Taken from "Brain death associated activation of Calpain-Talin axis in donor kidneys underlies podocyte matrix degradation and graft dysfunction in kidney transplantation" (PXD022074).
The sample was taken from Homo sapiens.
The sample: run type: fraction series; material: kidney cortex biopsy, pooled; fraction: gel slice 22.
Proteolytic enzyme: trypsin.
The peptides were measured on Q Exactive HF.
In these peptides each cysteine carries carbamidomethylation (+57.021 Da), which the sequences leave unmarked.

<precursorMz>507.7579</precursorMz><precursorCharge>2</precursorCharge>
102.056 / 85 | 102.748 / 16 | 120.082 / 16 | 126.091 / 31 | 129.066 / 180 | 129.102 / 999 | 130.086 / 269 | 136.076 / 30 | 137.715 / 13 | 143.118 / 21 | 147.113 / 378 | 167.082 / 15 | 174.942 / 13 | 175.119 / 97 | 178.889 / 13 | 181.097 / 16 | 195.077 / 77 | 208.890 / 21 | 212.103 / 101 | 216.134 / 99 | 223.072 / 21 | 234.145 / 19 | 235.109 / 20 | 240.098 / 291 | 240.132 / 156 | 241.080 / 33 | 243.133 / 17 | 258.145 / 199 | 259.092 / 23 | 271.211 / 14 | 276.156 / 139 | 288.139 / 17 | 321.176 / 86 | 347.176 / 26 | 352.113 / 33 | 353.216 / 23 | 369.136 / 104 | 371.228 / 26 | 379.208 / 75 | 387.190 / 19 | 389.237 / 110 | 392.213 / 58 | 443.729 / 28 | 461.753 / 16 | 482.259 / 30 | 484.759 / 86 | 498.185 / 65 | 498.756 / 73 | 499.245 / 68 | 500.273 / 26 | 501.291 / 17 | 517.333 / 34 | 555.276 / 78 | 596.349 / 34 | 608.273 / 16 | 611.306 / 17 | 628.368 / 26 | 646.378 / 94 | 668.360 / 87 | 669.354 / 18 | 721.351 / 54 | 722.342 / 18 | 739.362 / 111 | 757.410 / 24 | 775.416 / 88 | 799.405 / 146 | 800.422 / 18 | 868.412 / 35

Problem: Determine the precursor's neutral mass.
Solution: It comes to 1013.501 Da, via (m/z − 1.00728) × 2.

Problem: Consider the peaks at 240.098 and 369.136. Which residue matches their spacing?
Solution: Here the gap is 129.038, a match for glutamate (E) with its residue mass of 129.043.

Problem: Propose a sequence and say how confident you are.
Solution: (pyro)-QQEEKIEK
Confidence: very high

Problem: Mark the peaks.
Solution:
102.056 → Imm-E
129.102 → y1-H2O
130.086 → y1-NH3
147.113 → y1
212.103 → a2
223.072 → b2-NH3
240.098 → b2
241.080 → int. EE-H2O
243.133 → int. IE
258.145 → y2-H2O
259.092 → int. EE
276.156 → y2
352.113 → b3-NH3
369.136 → b3
371.228 → y3-H2O
379.208 → y6-H2O(2+)
387.190 → int. EEK
389.237 → y3
443.729 → y7-NH3(2+)
498.185 → b4
498.756 → precursor-H2O(2+)
499.245 → precursor-NH3(2+)
500.273 → int. EEKI
517.333 → y4
608.273 → b5-H2O
628.368 → y5-H2O
646.378 → y5
721.351 → b6-H2O
722.342 → b6-NH3
739.362 → b6
757.410 → y6-H2O
775.416 → y6
868.412 → b7
Further peaks fit a co-eluting peptide: SKMIYASSK, charge 2, m/z 507.77; its peaks: b2 216.134, y2 234.145, y3 321.176, b3 347.176, y4 392.213, y5 555.276, y6 668.360, y7 799.405